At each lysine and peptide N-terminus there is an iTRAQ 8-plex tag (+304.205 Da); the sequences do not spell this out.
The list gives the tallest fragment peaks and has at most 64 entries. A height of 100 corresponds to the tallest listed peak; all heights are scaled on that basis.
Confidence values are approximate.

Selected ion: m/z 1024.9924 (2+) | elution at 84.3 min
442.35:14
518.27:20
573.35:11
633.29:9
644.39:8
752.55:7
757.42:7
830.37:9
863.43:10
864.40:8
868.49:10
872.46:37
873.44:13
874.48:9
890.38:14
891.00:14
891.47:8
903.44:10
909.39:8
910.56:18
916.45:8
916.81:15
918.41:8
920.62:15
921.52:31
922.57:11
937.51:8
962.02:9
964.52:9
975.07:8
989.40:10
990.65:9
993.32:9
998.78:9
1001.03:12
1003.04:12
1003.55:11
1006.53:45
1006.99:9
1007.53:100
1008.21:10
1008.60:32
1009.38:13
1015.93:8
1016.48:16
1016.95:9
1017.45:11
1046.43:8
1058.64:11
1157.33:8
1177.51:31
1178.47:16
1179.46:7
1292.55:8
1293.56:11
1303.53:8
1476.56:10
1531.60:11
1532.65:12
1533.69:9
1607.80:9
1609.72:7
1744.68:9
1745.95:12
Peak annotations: 518.27 = y4+ | 633.29 = y5+ | 989.40 = y8+ | 1046.43 = y9+ | 1177.51 = y10+ | 1292.55 = y11+ | 1476.56 = y13+ | 1607.80 = y14+ | 442.35 = b1+ | 573.35 = b2+ | 644.39 = b3+ | 757.42 = b4+ | 872.46 = b5+ | 1003.55 = b6+ | 1303.53 = b9+ | 1531.60 = b11+ | 1015.93 = precursor-H2O++ | 873.44 = b5+ 13C | 1178.47 = y10+ 13C | 1532.65 = b11+ 13C
Assignment: HMALDMGNEIDTQNR [99%]
Calculated monoisotopic mass: 2047.9722 Da
Matched intensity: 30%
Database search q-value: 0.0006
Protein match: Synaptosomal-associated protein 25 (SNAP25, P60880)
Protein's organism: Homo sapiens
Neutral mass: 2047.970 Da
Order taken from the database: N8-E9, T12-R15

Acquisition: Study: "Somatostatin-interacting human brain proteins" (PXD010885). The sample derives from Homo sapiens. Peptides were generated by digestion with trypsin. Which instrument and fragmentation? Orbitrap Fusion ETD and CID. Fragment m/z values are accurate only to about 0.5.